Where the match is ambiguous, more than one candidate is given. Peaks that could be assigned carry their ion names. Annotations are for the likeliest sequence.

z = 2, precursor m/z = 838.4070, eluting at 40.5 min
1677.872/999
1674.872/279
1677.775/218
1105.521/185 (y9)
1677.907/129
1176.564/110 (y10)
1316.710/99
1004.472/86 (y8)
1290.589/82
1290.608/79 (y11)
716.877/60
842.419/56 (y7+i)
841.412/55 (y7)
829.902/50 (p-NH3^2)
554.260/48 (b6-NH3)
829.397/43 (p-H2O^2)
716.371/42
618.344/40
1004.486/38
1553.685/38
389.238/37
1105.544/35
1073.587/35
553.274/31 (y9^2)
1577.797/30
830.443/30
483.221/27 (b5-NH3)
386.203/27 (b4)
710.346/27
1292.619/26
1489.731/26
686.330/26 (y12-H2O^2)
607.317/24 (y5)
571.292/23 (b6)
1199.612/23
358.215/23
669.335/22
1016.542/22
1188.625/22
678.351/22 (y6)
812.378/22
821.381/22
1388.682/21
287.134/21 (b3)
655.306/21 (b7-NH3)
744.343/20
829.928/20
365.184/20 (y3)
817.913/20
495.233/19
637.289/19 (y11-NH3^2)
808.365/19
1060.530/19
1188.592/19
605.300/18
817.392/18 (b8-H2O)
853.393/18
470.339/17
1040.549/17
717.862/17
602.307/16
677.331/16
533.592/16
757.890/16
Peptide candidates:
- ATNVNATYYALESMK, probability 99%
PTMs: none; Chemical formula: C73H114N18O25S; Calculated mass: 1674.7923 Da; Bonds covered: 9 of 14; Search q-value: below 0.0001; Protein's organism: Chryseobacterium nematophagum; Neutral mass: 1674.799 Da

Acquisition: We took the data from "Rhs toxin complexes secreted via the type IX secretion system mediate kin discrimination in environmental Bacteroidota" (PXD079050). Origin (species): Chryseobacterium nematophagum. The sample: material: culture supernatant (secreted proteins); time: overnight culture; extract: TCA precipitation. Digestion protease: trypsin. The instrument was timsTOF HT.